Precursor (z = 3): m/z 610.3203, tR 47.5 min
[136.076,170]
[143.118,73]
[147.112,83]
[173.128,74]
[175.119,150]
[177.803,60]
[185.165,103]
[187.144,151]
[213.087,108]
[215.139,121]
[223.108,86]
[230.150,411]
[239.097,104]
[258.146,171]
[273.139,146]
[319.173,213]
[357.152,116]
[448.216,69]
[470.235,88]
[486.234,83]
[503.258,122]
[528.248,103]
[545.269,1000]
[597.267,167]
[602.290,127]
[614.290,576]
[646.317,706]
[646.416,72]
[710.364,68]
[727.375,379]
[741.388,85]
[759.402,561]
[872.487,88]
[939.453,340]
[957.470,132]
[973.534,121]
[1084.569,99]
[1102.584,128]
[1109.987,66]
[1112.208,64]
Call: [+57.0215]-SLNNQIETLLTPEGSR
Estimated confidence: 65%
Fragment ions:
175.119  y1
319.173  y3
448.216  y4
545.269  y5
273.139  y5^2
646.317  y6
759.402  y7
872.487  y8
973.534  y9
1102.584  y10
258.146  b2
486.234  b4
614.290  b5
727.375  b6
957.470  b8
528.248  y5-NH3
741.388  y7-H2O
1084.569  y10-H2O
597.267  b5-NH3
939.453  b8-H2O
230.150  a2
187.144  internal-TL-CO
215.139  internal-TL
357.152  internal-NNQ
470.235  internal-LNNQ

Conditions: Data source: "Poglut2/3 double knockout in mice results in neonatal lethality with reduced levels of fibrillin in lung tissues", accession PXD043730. Sampled organism(s): Mus musculus. Enzymatic digestion was performed using trypsin. The mass spectrometer used was Q Exactive, with HCD as the fragmentation method.